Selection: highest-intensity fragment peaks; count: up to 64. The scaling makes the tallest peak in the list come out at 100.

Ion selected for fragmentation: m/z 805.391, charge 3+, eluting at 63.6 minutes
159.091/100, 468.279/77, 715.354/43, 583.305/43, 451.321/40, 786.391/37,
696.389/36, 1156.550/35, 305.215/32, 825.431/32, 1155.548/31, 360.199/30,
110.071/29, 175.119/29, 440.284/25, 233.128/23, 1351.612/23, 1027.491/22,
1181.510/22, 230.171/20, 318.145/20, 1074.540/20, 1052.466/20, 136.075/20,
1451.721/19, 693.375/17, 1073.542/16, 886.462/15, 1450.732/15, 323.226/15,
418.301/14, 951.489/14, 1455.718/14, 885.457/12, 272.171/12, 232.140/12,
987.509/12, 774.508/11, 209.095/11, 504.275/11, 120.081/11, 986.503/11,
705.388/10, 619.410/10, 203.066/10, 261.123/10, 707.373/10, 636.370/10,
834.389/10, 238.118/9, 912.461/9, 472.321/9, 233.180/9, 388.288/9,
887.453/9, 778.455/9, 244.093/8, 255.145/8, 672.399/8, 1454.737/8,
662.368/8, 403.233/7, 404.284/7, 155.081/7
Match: [TMTpro]-YDIESDQWSTVAPMNTPR [99%]
Bond coverage: 14 of 17 | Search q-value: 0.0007 | Protein match: Kelch-like protein 8 (KLHL8, Q9P2G9) | Protein positions: 433-450 | Measured neutral mass: 2413.151 Da | Order not shown by the fragments: P13-T16
Interpreted peaks:
159.091/100 "imm W", 468.279/77 "b1", 715.354/43 "y6", 583.305/43 "b2", 451.321/40 "?", 786.391/37 "y7",
696.389/36 "b3", 1156.550/35 "b7 M+1", 305.215/32 "intact tag", 825.431/32 "b4", 1155.548/31 "b7", 360.199/30 "?",
110.071/29 "?", 175.119/29 "y1", 440.284/25 "a1", 233.128/23 "?", 1351.612/23 "?", 1027.491/22 "b6",
1181.510/22 "?", 230.171/20 "?", 318.145/20 "?", 1074.540/20 "y10 M+1", 1052.466/20 "?", 136.075/20 "imm Y",
1451.721/19 "?", 693.375/17 "?", 1073.542/16 "y10", 886.462/15 "?", 1450.732/15 "?", 323.226/15 "?",
418.301/14 "?", 951.489/14 "?", 1455.718/14 "?", 885.457/12 "y8", 272.171/12 "y2", 232.140/12 "?",
987.509/12 "y9 M+1", 774.508/11 "?", 209.095/11 "?", 504.275/11 "?", 120.081/11 "?", 986.503/11 "y9",
705.388/10 "?", 619.410/10 "?", 203.066/10 "int. SD", 261.123/10 "?", 707.373/10 "?", 636.370/10 "?",
834.389/10 "?", 238.118/9 "?", 912.461/9 "b5", 472.321/9 "?", 233.180/9 "?", 388.288/9 "?",
887.453/9 "?", 778.455/9 "?", 244.093/8 "int. DQ", 255.145/8 "y2-NH3", 672.399/8 "?", 1454.737/8 "?",
662.368/8 "?", 403.233/7 "?", 404.284/7 "?", 155.081/7 "?"

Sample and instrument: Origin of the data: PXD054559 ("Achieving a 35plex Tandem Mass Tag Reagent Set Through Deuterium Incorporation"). Taxon: Homo sapiens. Recorded for this sample: material: cells. Protease: trypsin. Fragmentation: HCD.